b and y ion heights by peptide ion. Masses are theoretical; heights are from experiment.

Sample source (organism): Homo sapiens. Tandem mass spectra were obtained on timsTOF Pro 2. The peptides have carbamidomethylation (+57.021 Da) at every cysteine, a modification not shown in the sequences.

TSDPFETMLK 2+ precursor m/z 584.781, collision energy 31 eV
1) 304.114 (342) b3
2) 401.167 (366) b4
3) 492.285 (375) y4
4) 548.235 (315) b5
5) 621.328 (363) y5
6) 768.396 (219) y6
7) 865.449 (999) y7
8) 909.366 (417) b8
9) 980.476 (552) y8
10) 1022.450 (180) b9
11) 1067.508 (294) y9

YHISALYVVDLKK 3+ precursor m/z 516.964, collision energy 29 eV
1) 301.130 (999) b2
2) 388.292 (803) y3
3) 432.763 (981) y7++
4) 474.253 (690) b8++
5) 501.246 (541) b4
6) 572.283 (886) b5
7) 602.387 (577) y5
8) 685.367 (898) b6
9) 701.456 (767) y6
10) 848.430 (856) b7
11) 864.519 (470) y7
12) 977.603 (351) y8
13) 1135.672 (333) y10

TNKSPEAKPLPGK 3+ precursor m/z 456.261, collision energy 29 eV
1) 256.166 (715) y5++
2) 301.187 (940) y3
3) 431.225 (410) b4
4) 468.779 (999) y9++
5) 511.324 (376) y5
6) 512.295 (736) y10++
7) 639.419 (46) y6
8) 710.456 (422) y7
9) 728.357 (673) b7
10) 936.551 (740) y9
11) 1066.589 (121) b10

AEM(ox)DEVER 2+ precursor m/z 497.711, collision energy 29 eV
1) 304.162 (426) y2
2) 403.230 (456) y3
3) 532.273 (370) y4
4) 647.299 (844) y5
5) 691.260 (494) b6
6) 794.335 (999) y6

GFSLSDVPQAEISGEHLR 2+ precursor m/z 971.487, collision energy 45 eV
1) 405.213 (484) b4
2) 492.245 (558) b5
3) 607.272 (627) b6
4) 611.326 (335) y5
5) 698.358 (680) y6
6) 706.341 (999) b7
7) 811.442 (574) y7
8) 940.485 (335) y8
9) 1002.489 (579) b10
10) 1011.522 (547) y9
11) 1236.633 (484) y11
12) 1331.648 (244) b13
13) 1537.760 (356) y14

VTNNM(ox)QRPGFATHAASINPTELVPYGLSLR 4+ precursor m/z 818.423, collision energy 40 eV
1) 403.232 (193) y7++
2) 452.766 (482) y8++
3) 479.232 (211) b8++
4) 545.341 (218) y5
5) 576.245 (260) b5
6) 704.303 (335) b6
7) 708.404 (284) y6
8) 805.457 (999) y7
9) 806.886 (218) b15++
10) 850.402 (348) b16++
11) 904.525 (208) y8
12) 906.944 (392) b17++
13) 963.966 (365) b18++
14) 1012.492 (32) b19++
15) 1017.609 (223) y9
16) 1063.016 (326) b20++
17) 1127.537 (345) b21++
18) 1129.102 (213) y21++
19) 1146.652 (257) y10
20) 1161.547 (152) b10
21) 1184.079 (191) b22++
22) 1233.613 (294) b23++

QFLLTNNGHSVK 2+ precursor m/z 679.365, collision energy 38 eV
1) 276.134 (500) b2
2) 389.218 (708) b3
3) 502.302 (661) b4
4) 527.294 (999) y5
5) 603.350 (484) b5
6) 641.337 (489) y6
7) 755.379 (364) y7
8) 856.427 (588) y8
9) 969.511 (614) y9
10) 1082.595 (520) y10
11) 1112.548 (666) b10
12) 1211.617 (370) b11

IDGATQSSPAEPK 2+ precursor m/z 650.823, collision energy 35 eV
1) 244.166 (568) y2
2) 286.140 (833) b3
3) 373.208 (735) y3
4) 444.245 (586) y4
5) 458.225 (568) b5
6) 541.298 (695) y5
7) 586.283 (327) b6
8) 628.330 (746) y6
9) 715.362 (999) y7
10) 760.347 (356) b8
11) 843.421 (373) y8
12) 944.468 (930) y9
13) 1057.480 (344) b11
14) 1072.527 (545) y11
15) 1187.554 (689) y12

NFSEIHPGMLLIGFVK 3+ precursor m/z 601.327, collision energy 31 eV
1) 262.119 (999) b2
2) 450.271 (394) y4
3) 563.355 (762) y5
4) 606.352 (848) y11++
5) 676.439 (419) y6
6) 770.931 (616) y14++
7) 789.523 (631) y7
8) 844.466 (626) y15++
9) 1074.638 (469) y10
10) 1211.697 (237) y11

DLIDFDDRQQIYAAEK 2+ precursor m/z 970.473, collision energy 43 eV
1) 347.193 (503) y3
2) 719.325 (892) b6
3) 822.436 (801) y7
4) 834.352 (859) b7
5) 1118.511 (503) b9
6) 1246.570 (999) b10
7) 1483.718 (206) y12
8) 1522.717 (314) b12

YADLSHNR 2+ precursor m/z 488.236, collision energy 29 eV
1) 350.135 (582) b3
2) 426.221 (611) y3
3) 513.253 (743) y4
4) 626.337 (689) y5
5) 741.364 (999) y6
6) 812.401 (268) y7

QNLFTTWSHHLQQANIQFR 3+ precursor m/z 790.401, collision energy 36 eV
1) 243.109 (647) b2
2) 356.193 (329) b3
3) 604.309 (238) b5
4) 626.797 (539) b10++
5) 627.839 (698) y10++
6) 677.373 (619) y5
7) 696.368 (812) y11++
8) 739.884 (619) y12++
9) 748.410 (948) y6
10) 832.924 (835) y13++
11) 876.469 (976) y7
12) 883.448 (823) y14++
13) 933.972 (477) y15++
14) 1004.527 (601) y8
15) 1007.506 (454) y16++
16) 1024.508 (999) b17++
17) 1064.048 (942) y17++
18) 1117.611 (375) y9
19) 1121.069 (698) y18++
20) 1254.670 (897) y10

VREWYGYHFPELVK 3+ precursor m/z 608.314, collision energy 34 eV
1) 435.248 (453) y7++
2) 546.257 (999) b8++
3) 571.299 (244) b4
4) 585.361 (468) y5
5) 732.429 (411) y6
6) 732.838 (460) b11++
7) 734.362 (397) b5
8) 789.380 (485) b12++
9) 791.383 (450) b6
10) 838.915 (333) b13++
11) 869.488 (85) y7
12) 954.447 (528) b7
13) 1089.573 (330) y9
14) 1091.506 (397) b8
15) 1238.574 (330) b9

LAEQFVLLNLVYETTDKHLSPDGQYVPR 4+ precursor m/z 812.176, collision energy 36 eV
1) 442.230 (623) b4
2) 534.303 (796) y4
3) 589.298 (617) b5
4) 688.366 (537) b6
5) 914.535 (530) b8
6) 1003.484 (999) y17++
7) 1028.578 (376) b9
8) 1053.019 (426) y18++